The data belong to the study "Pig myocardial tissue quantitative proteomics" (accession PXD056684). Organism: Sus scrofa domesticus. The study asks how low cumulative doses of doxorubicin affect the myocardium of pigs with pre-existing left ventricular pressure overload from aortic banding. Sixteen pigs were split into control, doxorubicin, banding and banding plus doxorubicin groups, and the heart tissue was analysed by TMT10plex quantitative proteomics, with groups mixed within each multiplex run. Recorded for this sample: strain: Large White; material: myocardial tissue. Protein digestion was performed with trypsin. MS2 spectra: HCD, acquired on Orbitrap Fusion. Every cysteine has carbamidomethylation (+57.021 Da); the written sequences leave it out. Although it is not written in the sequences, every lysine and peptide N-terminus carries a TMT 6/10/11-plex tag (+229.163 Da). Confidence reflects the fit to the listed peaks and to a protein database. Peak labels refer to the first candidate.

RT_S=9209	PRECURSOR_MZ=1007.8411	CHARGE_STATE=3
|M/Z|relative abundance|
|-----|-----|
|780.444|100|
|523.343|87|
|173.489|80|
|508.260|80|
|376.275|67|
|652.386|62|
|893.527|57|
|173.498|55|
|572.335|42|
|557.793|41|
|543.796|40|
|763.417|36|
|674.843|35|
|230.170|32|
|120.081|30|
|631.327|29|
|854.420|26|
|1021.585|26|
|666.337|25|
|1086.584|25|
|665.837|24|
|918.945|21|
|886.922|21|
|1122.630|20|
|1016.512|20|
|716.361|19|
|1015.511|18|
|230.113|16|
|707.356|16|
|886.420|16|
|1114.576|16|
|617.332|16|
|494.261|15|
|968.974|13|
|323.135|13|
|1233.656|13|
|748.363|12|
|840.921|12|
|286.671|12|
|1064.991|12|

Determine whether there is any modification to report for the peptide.
Yes, the peptide carries oxidation on M12.

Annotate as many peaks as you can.
376.275,y1+
523.343,y2+
652.386,y3+
780.444,y4+
893.527,y5+
1021.585,y6+
1122.630,y7+
572.335,b3+
286.671,b3++
1015.511,b8+
508.260,b8++
1114.576,b9+
557.793,b9++
631.327,b10++
674.843,b11++
748.363,b12++
886.420,b14++
1064.991,b17++
763.417,y4-NH3+
1233.656,y8-NH3+
617.332,y8-NH3++
665.837,b11-H2O++
1086.584,a9+
230.113,int QT
120.081,immonium F
230.170,intact tag
666.337,b11-H2O++ isotope
886.922,b14++ isotope
1016.512,b8+ isotope

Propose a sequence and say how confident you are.
#1 RADGANSNVFSM[Oxidation]FEQTQIQEFK: near certain

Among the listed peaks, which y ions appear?
y1, y2, y3, y4, y5, y6 and y7.